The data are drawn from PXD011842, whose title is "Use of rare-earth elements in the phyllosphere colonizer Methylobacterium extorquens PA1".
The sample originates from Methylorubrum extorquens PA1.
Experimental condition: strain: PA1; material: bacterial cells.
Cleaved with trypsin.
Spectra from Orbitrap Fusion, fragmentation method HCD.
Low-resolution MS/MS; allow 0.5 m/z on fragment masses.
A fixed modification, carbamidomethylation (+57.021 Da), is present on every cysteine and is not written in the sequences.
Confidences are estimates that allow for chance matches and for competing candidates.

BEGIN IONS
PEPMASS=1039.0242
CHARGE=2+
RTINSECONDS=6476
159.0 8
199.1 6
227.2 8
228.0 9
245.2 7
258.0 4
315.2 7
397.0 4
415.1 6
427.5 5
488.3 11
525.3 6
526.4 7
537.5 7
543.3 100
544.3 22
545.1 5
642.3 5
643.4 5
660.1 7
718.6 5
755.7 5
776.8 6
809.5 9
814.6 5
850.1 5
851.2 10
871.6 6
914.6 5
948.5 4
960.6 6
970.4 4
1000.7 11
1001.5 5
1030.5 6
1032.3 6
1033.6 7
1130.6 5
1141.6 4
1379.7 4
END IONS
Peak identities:
m/z 228.0: a3
m/z 258.0: y2-NH3
m/z 525.3: y5-H2O
m/z 526.4: y5-NH3
m/z 543.3: y5
m/z 544.3: y5 13C
m/z 642.3: y6
m/z 755.7: y7
m/z 1130.6: y10
Best candidate: GTPEWQTFFDLLVPGNQK
Conf.: 90%
Molecular formula: C97H141N23O28 | Mass error: +1.1 ppm | Matched intensity: 45% | Cleavages seen: 4 of 17 | Measured neutral mass: 2076.034 Da | Order taken from the database: G1-F8, F9-L11, P14-K18